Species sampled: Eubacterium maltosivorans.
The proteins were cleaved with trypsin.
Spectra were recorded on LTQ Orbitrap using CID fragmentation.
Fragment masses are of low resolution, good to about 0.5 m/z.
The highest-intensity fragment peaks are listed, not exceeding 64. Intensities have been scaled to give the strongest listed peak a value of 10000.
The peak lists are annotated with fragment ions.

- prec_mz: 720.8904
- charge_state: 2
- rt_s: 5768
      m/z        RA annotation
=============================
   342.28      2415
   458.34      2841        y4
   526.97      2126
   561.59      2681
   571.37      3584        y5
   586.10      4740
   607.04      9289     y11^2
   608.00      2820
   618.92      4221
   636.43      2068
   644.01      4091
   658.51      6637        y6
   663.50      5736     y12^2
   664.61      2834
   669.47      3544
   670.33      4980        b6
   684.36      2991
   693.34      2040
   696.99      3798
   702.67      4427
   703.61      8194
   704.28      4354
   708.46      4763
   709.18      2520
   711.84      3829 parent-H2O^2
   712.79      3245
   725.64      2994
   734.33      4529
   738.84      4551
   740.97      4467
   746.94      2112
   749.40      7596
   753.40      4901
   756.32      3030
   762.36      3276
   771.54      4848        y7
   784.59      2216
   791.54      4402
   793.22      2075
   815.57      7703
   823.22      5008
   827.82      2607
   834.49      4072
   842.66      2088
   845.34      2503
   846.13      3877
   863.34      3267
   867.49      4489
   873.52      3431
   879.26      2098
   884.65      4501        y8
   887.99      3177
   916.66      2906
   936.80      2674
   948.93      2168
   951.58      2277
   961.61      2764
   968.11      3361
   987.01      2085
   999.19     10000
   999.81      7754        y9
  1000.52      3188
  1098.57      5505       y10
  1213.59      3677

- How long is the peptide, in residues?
  13 residues long.

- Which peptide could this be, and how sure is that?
  DLNVDLLSLSSHK - 99%

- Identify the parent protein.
  Cysteine desulfurase IscS (nifS, A0A4V1GLZ0), residues 190 to 202.

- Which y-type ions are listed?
  y4, y5, y6, y7, y8, y9, y10, y11 and y12.